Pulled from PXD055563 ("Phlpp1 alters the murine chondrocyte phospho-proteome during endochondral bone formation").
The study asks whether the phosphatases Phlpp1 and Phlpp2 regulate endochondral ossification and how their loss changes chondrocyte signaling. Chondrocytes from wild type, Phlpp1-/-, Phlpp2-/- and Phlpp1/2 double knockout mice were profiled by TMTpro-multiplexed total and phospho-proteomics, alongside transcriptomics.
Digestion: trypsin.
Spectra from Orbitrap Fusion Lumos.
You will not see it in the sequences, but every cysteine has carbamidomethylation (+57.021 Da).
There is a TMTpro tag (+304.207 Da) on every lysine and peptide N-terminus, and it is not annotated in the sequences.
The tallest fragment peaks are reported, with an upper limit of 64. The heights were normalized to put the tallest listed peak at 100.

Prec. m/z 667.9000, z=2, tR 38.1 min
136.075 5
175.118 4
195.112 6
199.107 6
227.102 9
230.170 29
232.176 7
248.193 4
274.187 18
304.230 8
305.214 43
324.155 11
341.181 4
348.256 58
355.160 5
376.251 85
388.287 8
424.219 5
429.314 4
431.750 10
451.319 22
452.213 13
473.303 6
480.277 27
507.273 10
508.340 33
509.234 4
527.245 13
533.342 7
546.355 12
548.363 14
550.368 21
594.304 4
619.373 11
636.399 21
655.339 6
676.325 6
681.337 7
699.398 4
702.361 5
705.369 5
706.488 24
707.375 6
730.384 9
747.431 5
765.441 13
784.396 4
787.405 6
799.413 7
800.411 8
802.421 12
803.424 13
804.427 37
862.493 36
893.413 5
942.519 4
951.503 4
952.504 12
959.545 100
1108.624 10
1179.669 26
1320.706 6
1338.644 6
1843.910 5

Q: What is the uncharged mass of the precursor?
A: Result 1333.785 Da; calc: (m/z − 1.00728) × 2.

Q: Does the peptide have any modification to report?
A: No, nothing to report.

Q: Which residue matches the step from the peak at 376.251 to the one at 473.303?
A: Difference 97.052, in line with proline (P) (residue mass 97.053).

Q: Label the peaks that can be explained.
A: 195.112 (internal PP), 199.107 (internal PE-CO), 227.102 (internal PE), 305.214 (tag ion), 324.155 (internal PPE), 348.256 (a1), 355.160 (internal PEQ), 376.251 (b1), 431.750 (y5^2), 451.319 (y1), 452.213 (internal PPEQ), 473.303 (b2), 480.277 (y6^2), 508.340 (y2), 509.234 (internal PPEQG), 619.373 (y3-NH3), 636.399 (y3), 699.398 (b4), 747.431 (y4-H2O), 765.441 (y4), 862.493 (y5), 942.519 (y6-NH3), 959.545 (y6)

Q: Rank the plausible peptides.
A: APPEQGK, firm, 99%

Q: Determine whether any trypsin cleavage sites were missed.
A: No missed sites.

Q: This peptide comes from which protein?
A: Sterol O-acyltransferase 1 (Soat1, Q61263), residues 104 to 110.